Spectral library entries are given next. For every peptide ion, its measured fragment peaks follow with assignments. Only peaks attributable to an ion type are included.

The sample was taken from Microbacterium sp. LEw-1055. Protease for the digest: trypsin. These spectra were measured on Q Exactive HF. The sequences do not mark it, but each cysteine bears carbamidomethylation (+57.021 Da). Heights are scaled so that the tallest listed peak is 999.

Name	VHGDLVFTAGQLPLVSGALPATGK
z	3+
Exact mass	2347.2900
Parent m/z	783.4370
169.096[104] "internal PA"
173.092[121] "internal TA"
183.149[663] "internal LP-CO"
185.128[55] "internal AL"
186.087[143] "internal GQ"
186.123[42] "y2-H2O"
187.107[47] "y2-NH3"
204.134[129] "y2"
211.144[685] "internal LP"
216.098[94] "internal SGA"
230.113[57] "internal TAG"
237.136[196] "b2"
252.135[34] "internal PAT-H2O"
257.123[124] "internal AGQ"
270.144[118] "internal PAT"
287.171[38] "y3-H2O"
305.182[258] "y3"
310.114[40] "internal HGD"
310.212[169] "internal PLV"
327.165[41] "internal PATG"
329.180[43] "internal SGAL"
397.246[36] "internal PLVS"
409.182[51] "b4"
423.198[57] "internal HGDL"
455.261[112] "y5-H2O"
473.272[999] "y5"
494.273[53] "a5"
522.266[259] "b5"
525.302[117] "internal PLVSGA"
586.351[126] "y6"
621.334[369] "b6"
714.413[229] "y8"
768.401[228] "b7"
801.446[344] "y9"
851.438[130] "b8-H2O"
869.446[153] "b8"
900.514[232] "y10"
940.482[99] "b9"
997.507[109] "b10"
1013.594[33] "y11"
1110.653[340] "y12"
1125.566[200] "b11"
1238.648[96] "b12"
Confidence: confident

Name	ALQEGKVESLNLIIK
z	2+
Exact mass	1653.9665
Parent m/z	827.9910
129.103[999] "y1-H2O"
130.087[167] "y1-NH3"
147.113[565] "y1"
157.134[824] "a2"
185.130[200] "b2"
260.198[683] "y2"
313.187[166] "b3"
1028.641[412] "y9"
1169.622[192] "b11"
1342.812[166] "y12"
Confidence: confident

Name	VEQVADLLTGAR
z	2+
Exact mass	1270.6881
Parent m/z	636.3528
101.072[999] "imm. Q"
102.056[122] "imm. E"
129.065[126] "internal GA"
175.118[355] "y1"
201.124[676] "a2"
229.118[576] "b2"
240.097[123] "internal EQ-H2O"
258.108[98] "internal EQ"
303.177[143] "y3"
357.177[396] "b3"
387.198[90] "y4-NH3"
404.226[320] "y4"
517.311[292] "y5"
630.394[491] "y6"
745.418[401] "y7"
816.462[886] "y8"
915.524[354] "y9"
1026.546[104] "b10"
Confidence: confident